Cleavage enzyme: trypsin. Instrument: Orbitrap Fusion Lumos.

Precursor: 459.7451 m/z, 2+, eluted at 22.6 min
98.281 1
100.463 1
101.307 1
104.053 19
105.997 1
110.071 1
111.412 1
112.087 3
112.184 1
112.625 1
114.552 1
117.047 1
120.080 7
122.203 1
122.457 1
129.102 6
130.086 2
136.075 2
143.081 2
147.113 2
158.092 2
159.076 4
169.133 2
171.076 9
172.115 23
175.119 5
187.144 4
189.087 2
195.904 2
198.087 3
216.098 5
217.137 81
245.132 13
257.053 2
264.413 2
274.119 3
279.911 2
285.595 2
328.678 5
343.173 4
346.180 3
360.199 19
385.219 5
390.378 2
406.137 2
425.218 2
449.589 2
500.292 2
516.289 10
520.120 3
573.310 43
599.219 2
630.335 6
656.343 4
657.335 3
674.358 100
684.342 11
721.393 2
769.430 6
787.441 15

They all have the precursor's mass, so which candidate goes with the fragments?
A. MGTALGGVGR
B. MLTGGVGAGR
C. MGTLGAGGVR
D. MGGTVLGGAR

Best fit: B
Count the b and y ions that match: 2 for A, 8 for B, 3 for C and 3 for D.

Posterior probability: 99%
Annotated peaks: 175.119: y1 +R, 360.199: y4 +GAG, 516.289: y6 +GV, 573.310: y7 +G, 674.358: y8 +T, 787.441: y9 +L, 245.132: b2 +ML, 346.180: b3 +T, 158.092: y1-17, 343.173: y4-17, 656.343: y8-18, 657.335: y8-17, 328.678: y8-18^2, 769.430: y9-18, 385.219: y9-18^2, 217.137: a2, 159.076: int TG, 198.087: int TGG-18, 216.098: int TGG, 104.053: immonium M, 112.087: immonium R-17